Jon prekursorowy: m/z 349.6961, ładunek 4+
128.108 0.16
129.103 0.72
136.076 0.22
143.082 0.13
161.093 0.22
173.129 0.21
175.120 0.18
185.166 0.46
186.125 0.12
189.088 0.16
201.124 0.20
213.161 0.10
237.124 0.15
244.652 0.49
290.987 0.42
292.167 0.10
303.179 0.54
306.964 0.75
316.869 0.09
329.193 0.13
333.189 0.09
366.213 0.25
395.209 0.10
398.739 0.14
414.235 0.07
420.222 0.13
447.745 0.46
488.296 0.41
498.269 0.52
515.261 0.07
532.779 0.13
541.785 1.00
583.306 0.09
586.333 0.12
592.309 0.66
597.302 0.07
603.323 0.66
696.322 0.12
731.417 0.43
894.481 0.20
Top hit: IVTSTYKDGKGAR
Chance of being right: 99%
PTMs: none
Precursor mass error: +2.5 ppm
Intensity explained: 70%
Species: Homo sapiens
Residues whose order the peaks leave open: I1-V2, G9-K10, G11-A12
What each peak is:
128.108 0.16 "?"
129.103 0.72 "?"
136.076 0.22 "Y immonium"
143.082 0.13 "?"
161.093 0.22 "internal TS-CO"
173.129 0.21 "internal VT-CO"
175.120 0.18 "y1"
185.166 0.46 "a2"
186.125 0.12 "internal GK"
189.088 0.16 "internal TS"
201.124 0.20 "internal VT"
213.161 0.10 "b2"
237.124 0.15 "?"
244.652 0.49 "y5²⁺"
290.987 0.42 "?"
292.167 0.10 "internal YK"
303.179 0.54 "y3"
306.964 0.75 "?"
316.869 0.09 "?"
329.193 0.13 "?"
333.189 0.09 "?"
366.213 0.25 "y7²⁺"
395.209 0.10 "y11³⁺"
398.739 0.14 "?"
414.235 0.07 "?"
420.222 0.13 "?"
447.745 0.46 "y8²⁺"
488.296 0.41 "y5"
498.269 0.52 "y9²⁺"
515.261 0.07 "?"
532.779 0.13 "y10-H2O²⁺"
541.785 1.00 "y10²⁺"
583.306 0.09 "y11-H2O²⁺"
586.333 0.12 "?"
592.309 0.66 "y11²⁺"
597.302 0.07 "?"
603.323 0.66 "y6"
696.322 0.12 "?"
731.417 0.43 "y7"
894.481 0.20 "y8"

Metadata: The sample material stems from Homo sapiens. Serum-free conditioned medium was filtered, concentrated (10 kDa cutoff), dissolved in urea/thiourea, reduced, alkylated, trypsin digested and desalted on C18 StageTips. 4 h gradient on a 50 cm C18 EasySpray column, Q Exactive top10 DDA. Sample details: strain: MDA-MB-231 bone tropic 1833 subclone; material: conditioned medium (secretome); treatment: hypoxia (1% oxygen); time: 24 h; medium: serum-free DMEM; method: label-free. The sample was digested using trypsin. The method of fragmentation was HCD.